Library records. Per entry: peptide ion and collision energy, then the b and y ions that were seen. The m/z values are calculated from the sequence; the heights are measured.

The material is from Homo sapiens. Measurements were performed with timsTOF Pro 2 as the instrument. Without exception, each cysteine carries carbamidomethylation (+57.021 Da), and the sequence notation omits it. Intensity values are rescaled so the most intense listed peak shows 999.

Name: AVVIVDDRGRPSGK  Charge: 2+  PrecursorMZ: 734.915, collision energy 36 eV
383.265 565 b4
388.219 348 y4
597.361 565 b6
601.342 999 y6
712.388 608 b7
757.443 521 y7
872.470 217 y8
925.510 869 b9

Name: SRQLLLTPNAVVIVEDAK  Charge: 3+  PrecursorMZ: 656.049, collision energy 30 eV
333.177 162 y3
372.199 367 b3
462.219 808 y4
485.283 176 b4
547.819 999 b10^2+
561.288 323 y5
577.824 764 y11^2+
597.354 338 b11^2+
598.367 162 b5
628.348 691 y12^2+
674.372 323 y6
711.451 749 b6
773.440 147 y7
812.499 353 b7
1023.595 691 b9
1057.589 691 y10
1094.632 970 b10
1154.642 558 y11
1255.689 691 y12

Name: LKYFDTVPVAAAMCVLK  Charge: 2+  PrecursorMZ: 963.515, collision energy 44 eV
242.186 678 b2
405.250 131 b3
519.296 559 y4
552.318 274 b4
650.336 119 y5
667.345 666 b5
768.393 131 b6
792.411 714 y7
867.461 309 b7
962.516 690 y9
964.514 999 b8
1059.569 476 y10
1063.582 476 b9
1134.619 749 b10
1276.694 119 b12
1374.712 500 y13
1521.780 119 y14
1684.844 119 y15

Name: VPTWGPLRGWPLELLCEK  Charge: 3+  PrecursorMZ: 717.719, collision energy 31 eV
276.155 358 y2
298.176 537 b3
436.186 716 y3
482.772 149 b9^2+
484.255 179 b4
501.270 343 y8^2+
541.277 179 b5
549.270 358 y4
575.811 507 b10^2+
624.338 954 b11^2+
662.354 179 y5
791.397 537 y6
801.943 209 b14^2+
805.940 745 y13^2+
834.451 850 y14^2+
904.481 656 y7
927.490 939 y15^2+
978.014 731 y16^2+
1001.534 447 y8
1026.540 328 y17^2+
1150.616 999 b10

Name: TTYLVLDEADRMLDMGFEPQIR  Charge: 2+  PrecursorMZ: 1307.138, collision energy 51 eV
366.166 588 b3
513.314 999 y4
789.425 323 y6
977.487 676 y8
1636.789 881 b14

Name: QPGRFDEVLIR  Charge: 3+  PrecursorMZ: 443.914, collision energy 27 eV
288.203 699 y2
293.658 999 b5^2+
401.287 766 y3
439.241 422 b4
500.355 633 y4
524.301 300 y8^2+
552.812 899 y9^2+
586.310 644 b5
601.338 289 y10^2+
629.398 788 y5
744.425 766 y6
891.493 133 y7

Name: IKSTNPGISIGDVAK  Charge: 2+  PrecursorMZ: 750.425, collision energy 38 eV
242.186 999 b2
317.218 500 y3
329.218 256 b3
430.266 360 b4
489.267 627 y5
544.309 267 b5
689.383 128 y7
802.467 244 y8
811.467 232 b8
898.499 604 b9
956.541 976 y10
1171.632 465 y12
1258.664 337 y13
1282.700 267 b13

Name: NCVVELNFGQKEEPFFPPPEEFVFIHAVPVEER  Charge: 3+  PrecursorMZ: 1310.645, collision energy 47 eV
598.825 618 y10^2+
602.260 158 b5
629.325 145 y5
799.431 145 y7
996.515 999 y17^2+
1192.110 171 y20^2+
1244.578 579 b21^2+
1295.711 880 y11
1385.200 605 y23^2+
1418.673 539 b12

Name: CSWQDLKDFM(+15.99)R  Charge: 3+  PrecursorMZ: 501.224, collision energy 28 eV
356.676 447 y5^2+
413.218 729 y6^2+
469.223 505 y3
470.731 681 y7^2+
534.761 564 y8^2+
584.250 999 y4
671.316 529 y10^2+
712.345 270 y5
825.429 118 y6
940.456 129 y7
1068.514 235 y8

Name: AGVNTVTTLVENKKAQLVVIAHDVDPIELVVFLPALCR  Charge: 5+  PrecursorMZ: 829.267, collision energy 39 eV
308.665 525 y5^2+
335.150 133 y2
342.177 354 b4
448.234 215 y3
519.271 316 y4
616.324 999 y5
643.341 139 b7
664.364 183 b13^2+
729.408 632 y6
744.389 152 b8
821.455 341 y14^2+
876.476 360 y7
934.036 278 b18^2+
956.541 303 b10
975.544 436 y8
1075.631 152 b21^2+
1138.627 367 y20^2+
1201.674 266 b23^2+
1251.208 152 b24^2+
1308.721 164 b25^2+
1308.733 373 y23^2+
1316.740 234 y11
1327.722 139 b13
1478.311 183 b28^2+

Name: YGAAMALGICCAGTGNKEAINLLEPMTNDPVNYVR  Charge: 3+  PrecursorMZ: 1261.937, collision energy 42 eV
678.328 972 b7
862.442 594 y7
1119.029 999 b22^2+
1168.495 567 b11
1175.571 270 b23^2+
1240.093 675 b24^2+
1296.553 864 b13
1305.626 297 y11
1547.752 270 y13